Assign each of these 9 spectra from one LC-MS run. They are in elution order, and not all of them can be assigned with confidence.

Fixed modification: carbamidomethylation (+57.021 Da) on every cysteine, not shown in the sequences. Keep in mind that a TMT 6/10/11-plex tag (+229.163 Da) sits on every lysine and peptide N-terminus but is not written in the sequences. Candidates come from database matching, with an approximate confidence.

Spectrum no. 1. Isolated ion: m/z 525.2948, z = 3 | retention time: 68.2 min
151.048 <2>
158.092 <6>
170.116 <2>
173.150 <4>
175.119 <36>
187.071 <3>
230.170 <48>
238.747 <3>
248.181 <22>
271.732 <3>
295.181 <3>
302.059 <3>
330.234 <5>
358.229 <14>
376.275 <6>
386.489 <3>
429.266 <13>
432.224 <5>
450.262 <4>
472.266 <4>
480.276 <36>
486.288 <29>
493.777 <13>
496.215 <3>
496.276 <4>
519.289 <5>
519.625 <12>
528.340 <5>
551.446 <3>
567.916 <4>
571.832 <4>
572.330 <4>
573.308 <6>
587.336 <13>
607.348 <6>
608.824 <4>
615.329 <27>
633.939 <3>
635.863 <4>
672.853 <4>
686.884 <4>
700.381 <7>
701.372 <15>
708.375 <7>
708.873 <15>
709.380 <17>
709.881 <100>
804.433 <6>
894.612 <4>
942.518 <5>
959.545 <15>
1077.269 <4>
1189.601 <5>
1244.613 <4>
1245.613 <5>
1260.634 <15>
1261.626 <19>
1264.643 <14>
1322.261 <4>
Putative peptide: GAAGEP[Oxidation]GKAGER [medium, 75%]
Precursor neutral mass: 1572.863 Da
Peak identities: 175.119 y1 +R; 432.224 y4 +AGE; 959.545 y7 +P[Oxidation]GK; 480.276 y7++; 573.308 y9++ +GE; 608.824 y10++ +A; 358.229 b2 +GA; 429.266 b3 +A; 486.288 b4 +G; 615.329 b5 +E; 571.832 b8++ +P[Oxidation]GK; 607.348 b9++ +A; 635.863 b10++ +G; 700.381 b11++ +E; 158.092 y1-NH3; 942.518 y7-NH3; 330.234 a2; 587.336 a5; 519.289 p-H2O+++; 519.625 p-NH3+++; 230.170 tag ion; 572.330 b8++ M+1

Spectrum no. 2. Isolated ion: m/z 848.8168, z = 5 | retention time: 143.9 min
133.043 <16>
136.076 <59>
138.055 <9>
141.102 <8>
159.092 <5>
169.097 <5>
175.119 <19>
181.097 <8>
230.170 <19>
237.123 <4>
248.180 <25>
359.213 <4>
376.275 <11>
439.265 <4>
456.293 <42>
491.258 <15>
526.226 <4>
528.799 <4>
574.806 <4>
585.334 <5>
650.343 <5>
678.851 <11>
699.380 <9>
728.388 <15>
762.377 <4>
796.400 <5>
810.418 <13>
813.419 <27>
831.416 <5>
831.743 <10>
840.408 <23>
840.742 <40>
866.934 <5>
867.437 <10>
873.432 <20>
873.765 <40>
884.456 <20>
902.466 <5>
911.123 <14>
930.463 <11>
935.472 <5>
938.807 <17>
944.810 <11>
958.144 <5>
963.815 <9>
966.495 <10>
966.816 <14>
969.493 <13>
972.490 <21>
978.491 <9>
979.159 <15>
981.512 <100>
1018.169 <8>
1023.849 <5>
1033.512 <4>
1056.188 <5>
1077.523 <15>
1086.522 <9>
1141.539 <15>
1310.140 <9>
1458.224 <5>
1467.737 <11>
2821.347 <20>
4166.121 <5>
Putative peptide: ELGLREENEGVYN[Deamidated]GSWGGRGEVITTYCPANNEPIAR via the M+2 peak [fairly high, 85%] or ELGLREENEGVYNGSWGGRGEVITTYCPANNEPIAR via the M+3 peak [very low, 5%]
A deamidated peptide is hard to tell from a heavier isotope of the unmodified one.
Organism: Homo sapiens
Precursor neutral mass: 4239.048 Da (M+2 peak)
Peak identities, taking the likeliest candidate: 175.119 y1 +R; 456.293 y4 +PIA; 585.334 y5 +E; 699.380 y6 +N; 813.419 y7 +N; 884.456 y8 +A; 981.512 y9 +P; 491.258 y9++; 1141.539 y10 +C; 359.213 b1 +E; 528.799 b7++; 650.343 b9++ +NE; 678.851 b10++ +G; 728.388 b11++ +V; 867.437 b13++ +YN[Deamidated]; 840.742 b21+++; 1310.140 b22++ +V; 873.765 b22+++; 1467.737 b25++ +ITT; 1086.522 b27+++ +YC; 439.265 y4-NH3; 796.400 y7-NH3; 930.463 b15-H2O++; 141.102 int PA-CO; 169.097 int PA; 526.226 int PANNE; 133.043 C(cam) immonium; 136.076 Y immonium; 159.092 W immonium; 230.170 tag ion

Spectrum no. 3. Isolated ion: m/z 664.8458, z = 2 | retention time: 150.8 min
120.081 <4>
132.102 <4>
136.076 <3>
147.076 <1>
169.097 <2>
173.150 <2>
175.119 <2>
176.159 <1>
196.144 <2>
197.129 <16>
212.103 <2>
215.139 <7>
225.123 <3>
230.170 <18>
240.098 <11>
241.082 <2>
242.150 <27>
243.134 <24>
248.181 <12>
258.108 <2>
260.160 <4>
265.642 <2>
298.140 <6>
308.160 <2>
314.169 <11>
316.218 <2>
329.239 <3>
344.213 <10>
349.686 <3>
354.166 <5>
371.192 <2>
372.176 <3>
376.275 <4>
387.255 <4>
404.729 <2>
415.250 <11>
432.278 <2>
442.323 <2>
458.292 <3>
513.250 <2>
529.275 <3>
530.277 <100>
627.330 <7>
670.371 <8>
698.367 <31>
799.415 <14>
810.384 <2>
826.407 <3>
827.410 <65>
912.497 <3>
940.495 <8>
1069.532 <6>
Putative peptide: NADPAELEQI [high, 99%]
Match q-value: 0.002
Organism: Homo sapiens
Precursor neutral mass: 1327.677 Da
Peak identities: 132.102 y1 +I; 260.160 y2 +Q; 799.415 y7; 344.213 b1 +N; 415.250 b2 +A; 530.277 b3 +D; 627.330 b4 +P; 698.367 b5 +A; 827.410 b6 +E; 940.495 b7 +L; 1069.532 b8 +E; 242.150 y2-H2O; 243.134 y2-NH3; 371.192 y3-H2O; 372.176 y3-NH3; 513.250 b3-NH3; 810.384 b6-NH3; 316.218 a1; 387.255 a2; 670.371 a5; 912.497 a7; 169.097 int PA; 240.098 int EQ-H2O; 258.108 int EQ; 298.140 int PAE; 314.169 int AEL; 230.170 tag ion

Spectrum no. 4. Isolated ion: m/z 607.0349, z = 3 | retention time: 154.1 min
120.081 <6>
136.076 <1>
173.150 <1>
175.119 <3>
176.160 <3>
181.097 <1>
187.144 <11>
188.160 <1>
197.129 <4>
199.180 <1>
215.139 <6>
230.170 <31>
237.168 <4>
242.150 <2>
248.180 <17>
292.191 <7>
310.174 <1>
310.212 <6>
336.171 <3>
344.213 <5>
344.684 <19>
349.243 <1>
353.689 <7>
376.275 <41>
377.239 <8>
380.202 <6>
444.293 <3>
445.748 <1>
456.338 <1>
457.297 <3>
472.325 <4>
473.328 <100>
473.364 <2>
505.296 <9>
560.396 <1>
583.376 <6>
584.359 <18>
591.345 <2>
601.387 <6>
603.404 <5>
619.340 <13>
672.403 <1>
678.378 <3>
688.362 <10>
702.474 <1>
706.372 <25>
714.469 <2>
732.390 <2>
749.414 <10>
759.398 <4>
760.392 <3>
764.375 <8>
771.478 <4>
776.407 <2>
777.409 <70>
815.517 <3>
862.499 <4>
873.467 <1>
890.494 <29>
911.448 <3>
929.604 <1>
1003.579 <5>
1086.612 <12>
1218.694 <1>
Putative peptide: FQNSAILTIQPK via the M+1 peak [high, 99%]
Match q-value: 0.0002
Organism: Homo sapiens
Precursor neutral mass: 1818.083 Da (M+1 peak)
Peak identities: 376.275 y1 +K; 473.328 y2 +P; 237.168 y2++; 601.387 y3 +Q; 714.469 y4 +I; 815.517 y5 +T; 377.239 b1 +F; 505.296 b2 +Q; 619.340 b3 +N; 706.372 b4 +S; 777.409 b5 +A; 890.494 b6 +I; 1003.579 b7 +L; 583.376 y3-H2O; 584.359 y3-NH3; 688.362 b4-H2O; 759.398 b5-H2O; 873.467 b6-NH3; 1086.612 b8-H2O; 349.243 a1; 591.345 a3; 678.378 a4; 749.414 a5; 862.499 a6; 187.144 int LT-CO; 197.129 int LT-H2O; 215.139 int LT; 242.150 int IQ; 120.081 F immonium; 230.170 tag ion

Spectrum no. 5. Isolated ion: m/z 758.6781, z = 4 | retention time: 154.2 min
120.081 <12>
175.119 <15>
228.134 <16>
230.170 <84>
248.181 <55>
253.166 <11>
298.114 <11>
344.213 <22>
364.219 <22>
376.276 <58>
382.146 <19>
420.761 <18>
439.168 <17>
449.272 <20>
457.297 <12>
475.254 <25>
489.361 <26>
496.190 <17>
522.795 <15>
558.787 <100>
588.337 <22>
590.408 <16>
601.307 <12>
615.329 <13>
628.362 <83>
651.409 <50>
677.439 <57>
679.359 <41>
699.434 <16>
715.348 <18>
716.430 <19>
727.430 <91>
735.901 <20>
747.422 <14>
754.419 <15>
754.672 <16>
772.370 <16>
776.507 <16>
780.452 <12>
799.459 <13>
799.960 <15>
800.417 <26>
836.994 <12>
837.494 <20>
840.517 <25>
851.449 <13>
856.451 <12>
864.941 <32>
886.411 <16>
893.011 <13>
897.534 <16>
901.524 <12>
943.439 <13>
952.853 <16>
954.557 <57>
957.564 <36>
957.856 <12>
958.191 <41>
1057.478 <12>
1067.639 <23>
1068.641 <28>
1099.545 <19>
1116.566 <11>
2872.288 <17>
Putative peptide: NMIREQDLQLEELRQQVSTLK via the M+2 peak [high, 99%]
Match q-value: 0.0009
Organism: Homo sapiens
Precursor neutral mass: 3030.683 Da (M+2 peak)
Peak identities: 376.276 y1 +K; 489.361 y2 +L; 590.408 y3 +T; 677.439 y4 +S; 776.507 y5 +V; 651.409 y9++; 780.452 y11++ +EE; 836.994 y12++ +L; 957.564 y14++ +LQ; 344.213 b1 +N; 475.254 b2 +M; 588.337 b3 +I; 1116.566 b7; 558.787 b7++; 615.329 b8++ +L; 679.359 b9++ +Q; 735.901 b10++ +L; 800.417 b11++ +E; 864.941 b12++ +E; 856.451 b5-NH3; 1099.545 b7-NH3; 230.170 tag ion; 837.494 y12++ M+1

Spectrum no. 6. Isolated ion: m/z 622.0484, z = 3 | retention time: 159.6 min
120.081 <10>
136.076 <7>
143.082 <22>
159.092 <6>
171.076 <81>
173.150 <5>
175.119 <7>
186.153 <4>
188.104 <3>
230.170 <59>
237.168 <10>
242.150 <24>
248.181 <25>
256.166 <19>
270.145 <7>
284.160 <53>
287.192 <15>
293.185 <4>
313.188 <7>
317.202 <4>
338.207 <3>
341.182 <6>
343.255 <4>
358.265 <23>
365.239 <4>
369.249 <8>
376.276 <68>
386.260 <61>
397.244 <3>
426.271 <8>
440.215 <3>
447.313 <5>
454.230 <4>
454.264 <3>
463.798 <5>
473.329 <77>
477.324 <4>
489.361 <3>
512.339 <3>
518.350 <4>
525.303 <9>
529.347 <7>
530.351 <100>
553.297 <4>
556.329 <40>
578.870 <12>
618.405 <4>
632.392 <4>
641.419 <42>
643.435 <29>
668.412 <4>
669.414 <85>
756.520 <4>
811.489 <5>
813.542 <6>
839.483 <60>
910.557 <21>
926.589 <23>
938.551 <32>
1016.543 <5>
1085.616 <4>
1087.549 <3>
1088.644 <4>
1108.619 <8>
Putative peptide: GVP[Oxidation]GLP[Oxidation]GVP[Oxidation]GLLGPK [medium, 75%]
Precursor neutral mass: 1863.123 Da
Peak identities: 376.276 y1 +K; 473.329 y2 +P; 237.168 y2++; 530.351 y3 +G; 643.435 y4 +L; 756.520 y5 +L; 813.542 y6 +G; 926.589 y7 +P[Oxidation]; 463.798 y7++; 287.192 b1 +G; 386.260 b2 +V; 556.329 b4 +P[Oxidation]G; 669.414 b5 +L; 839.483 b7 +P[Oxidation]G; 938.551 b8 +V; 1108.619 b10 +P[Oxidation]G; 512.339 y3-H2O; 358.265 a2; 641.419 a5; 811.489 a7; 910.557 a8; 143.082 int P[Oxidation]G-CO; 171.076 int P[Oxidation]G; 270.145 int VP[Oxidation]G; 284.160 int P[Oxidation]GL; 341.182 int GLP[Oxidation]G; 397.244 int P[Oxidation]GLL; 440.215 int P[Oxidation]GVP[Oxidation]G; 454.230 int P[Oxidation]GLP[Oxidation]G; 454.264 int P[Oxidation]GLLG; 553.297 int P[Oxidation]GLP[Oxidation]GV; 230.170 tag ion

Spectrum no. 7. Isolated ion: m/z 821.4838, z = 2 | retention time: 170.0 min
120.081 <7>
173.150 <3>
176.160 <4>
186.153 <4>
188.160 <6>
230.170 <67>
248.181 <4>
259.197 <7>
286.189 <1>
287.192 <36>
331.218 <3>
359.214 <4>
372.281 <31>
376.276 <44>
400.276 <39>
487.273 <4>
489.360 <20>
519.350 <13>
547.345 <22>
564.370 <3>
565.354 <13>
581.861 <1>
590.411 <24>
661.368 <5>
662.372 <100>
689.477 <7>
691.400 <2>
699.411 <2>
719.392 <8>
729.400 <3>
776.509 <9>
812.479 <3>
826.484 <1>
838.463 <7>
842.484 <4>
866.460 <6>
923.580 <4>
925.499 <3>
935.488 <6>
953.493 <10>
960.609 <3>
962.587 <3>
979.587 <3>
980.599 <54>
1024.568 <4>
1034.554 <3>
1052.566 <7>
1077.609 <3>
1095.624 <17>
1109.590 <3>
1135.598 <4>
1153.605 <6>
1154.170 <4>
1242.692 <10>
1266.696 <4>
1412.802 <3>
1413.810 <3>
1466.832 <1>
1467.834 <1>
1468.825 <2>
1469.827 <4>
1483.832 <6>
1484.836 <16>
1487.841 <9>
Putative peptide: GIFN[Deamidated]GFSVTLK [high, 99%]
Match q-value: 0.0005
Organism: Homo sapiens
Precursor neutral mass: 1640.953 Da
Peak identities: 376.276 y1 +K; 489.360 y2 +L; 590.411 y3 +T; 689.477 y4 +V; 776.509 y5 +S; 923.580 y6 +F; 980.599 y7 +G; 1095.624 y8 +N[Deamidated]; 1242.692 y9 +F; 287.192 b1 +G; 400.276 b2 +I; 547.345 b3 +F; 662.372 b4 +N[Deamidated]; 719.392 b5 +G; 866.460 b6 +F; 953.493 b7 +S; 1052.566 b8 +V; 1153.605 b9 +T; 1266.696 b10 +L; 962.587 y7-H2O; 1077.609 y8-H2O; 935.488 b7-H2O; 1034.554 b8-H2O; 1135.598 b9-H2O; 259.197 a1; 372.281 a2; 519.350 a3; 691.400 a5; 838.463 a6; 925.499 a7; 1024.568 a8; 812.479 p-H2O++; 120.081 F immonium; 230.170 tag ion

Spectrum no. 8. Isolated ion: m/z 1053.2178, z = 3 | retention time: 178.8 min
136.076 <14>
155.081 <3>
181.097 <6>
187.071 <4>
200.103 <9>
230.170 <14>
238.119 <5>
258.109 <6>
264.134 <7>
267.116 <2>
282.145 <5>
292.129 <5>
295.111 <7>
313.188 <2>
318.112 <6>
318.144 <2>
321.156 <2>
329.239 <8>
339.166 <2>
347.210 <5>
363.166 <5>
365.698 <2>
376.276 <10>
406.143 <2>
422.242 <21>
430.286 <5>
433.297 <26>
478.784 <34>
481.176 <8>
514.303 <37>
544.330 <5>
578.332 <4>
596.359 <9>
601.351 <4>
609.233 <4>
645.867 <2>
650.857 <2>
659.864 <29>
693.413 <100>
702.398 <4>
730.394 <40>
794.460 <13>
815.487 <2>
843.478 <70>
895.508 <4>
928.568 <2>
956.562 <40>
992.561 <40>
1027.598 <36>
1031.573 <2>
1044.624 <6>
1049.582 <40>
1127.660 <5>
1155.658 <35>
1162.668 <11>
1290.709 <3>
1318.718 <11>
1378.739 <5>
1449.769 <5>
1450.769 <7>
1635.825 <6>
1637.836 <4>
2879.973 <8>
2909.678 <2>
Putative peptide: VTNGELLAQYMADAASELGPTTPYGK via the M+2 peak [high, 99%]
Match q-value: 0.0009
Organism: Homo sapiens
Precursor neutral mass: 3156.632 Da (M+2 peak)
Peak identities: 376.276 y1 +K; 433.297 y2 +G; 596.359 y3 +Y; 693.413 y4 +P; 347.210 y4++; 794.460 y5 +T; 895.508 y6 +T; 992.561 y7 +P; 1049.582 y8 +G; 1162.668 y9 +L; 1378.739 y11 +SE; 329.239 b1 +V; 430.286 b2 +T; 544.330 b3 +N; 601.351 b4 +G; 730.394 b5 +E; 843.478 b6 +L; 956.562 b7 +L; 1027.598 b8 +A; 1155.658 b9 +Q; 1318.718 b10 +Y; 1449.769 b11 +M; 1635.825 b13 +AD; 1031.573 y8-H2O; 702.398 a5; 815.487 a6; 928.568 a7; 1127.660 a9; 155.081 int GP; 187.071 int GE; 200.103 int AQ; 258.109 int ADA; 264.134 int QY-CO; 267.116 int YM-CO; 292.129 int QY; 295.111 int YM; 313.188 int LAQ; 318.112 int MAD; 318.144 int PYG; 363.166 int AQY; 481.176 int YMAD; 136.076 Y immonium; 230.170 tag ion; 1450.769 b11 M+1

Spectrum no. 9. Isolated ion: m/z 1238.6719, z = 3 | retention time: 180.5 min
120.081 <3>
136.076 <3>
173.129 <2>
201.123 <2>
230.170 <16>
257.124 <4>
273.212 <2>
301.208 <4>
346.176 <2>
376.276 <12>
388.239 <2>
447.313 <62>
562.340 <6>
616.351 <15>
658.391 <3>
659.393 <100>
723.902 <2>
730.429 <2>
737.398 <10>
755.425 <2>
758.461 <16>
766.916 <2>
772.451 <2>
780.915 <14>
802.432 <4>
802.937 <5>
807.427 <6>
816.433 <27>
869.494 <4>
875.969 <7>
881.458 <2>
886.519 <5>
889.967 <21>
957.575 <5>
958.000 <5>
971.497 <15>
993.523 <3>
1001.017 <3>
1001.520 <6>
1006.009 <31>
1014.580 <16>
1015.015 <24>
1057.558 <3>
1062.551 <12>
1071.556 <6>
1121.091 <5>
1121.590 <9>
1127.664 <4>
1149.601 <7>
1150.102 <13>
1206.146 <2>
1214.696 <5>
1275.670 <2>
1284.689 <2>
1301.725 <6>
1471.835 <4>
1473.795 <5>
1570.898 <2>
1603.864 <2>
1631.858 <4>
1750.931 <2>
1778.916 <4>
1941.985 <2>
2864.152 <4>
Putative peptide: ASLDRPFTNLESAFYSIVGLSSLGAQVPDAK via the M+2 peak [high, 99%]
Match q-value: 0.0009
Organism: Homo sapiens
Precursor neutral mass: 3712.994 Da (M+2 peak)
Peak identities: 376.276 y1 +K; 447.313 y2 +A; 562.340 y3 +D; 659.393 y4 +P; 758.461 y5 +V; 886.519 y6 +Q; 1014.580 y8 +GA; 1127.664 y9 +L; 1214.696 y10 +S; 1301.725 y11 +S; 1471.835 y13 +GL; 1570.898 y14 +V; 301.208 b1 +A; 388.239 b2 +S; 616.351 b4 +LD; 772.451 b5 +R; 1473.795 b11; 737.398 b11++; 780.915 b12++ +S; 1631.858 b13 +A; 816.433 b13++; 1778.916 b14 +F; 889.967 b14++; 1941.985 b15 +Y; 971.497 b15++; 1015.015 b16++ +S; 1071.556 b17++ +I; 1121.091 b18++ +V; 1149.601 b19++ +G; 1206.146 b20++ +L; 1284.689 y11-NH3; 755.425 b5-NH3; 807.427 b13-H2O++; 881.458 b14-NH3++; 1006.009 b16-H2O++; 1062.551 b17-H2O++; 273.212 a1; 1603.864 a13; 1750.931 a14; 173.129 int SL-CO; 201.123 int SL; 257.124 int GAQ; 346.176 int PFT; 120.081 F immonium; 136.076 Y immonium; 230.170 tag ion; 1121.590 b18++ M+1; 1150.102 b19++ M+1

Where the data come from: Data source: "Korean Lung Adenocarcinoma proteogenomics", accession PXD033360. Species sampled: Homo sapiens. Sample conditions: material: lung tissue; clinical group: never-smoker lung adenocarcinoma without EGFR or ALK alteration; extract: tryptic peptides, high-pH reversed-phase fraction, global proteome; fraction: 23. The peptides come from proteins digested with trypsin. Instrument: Q Exactive, HCD.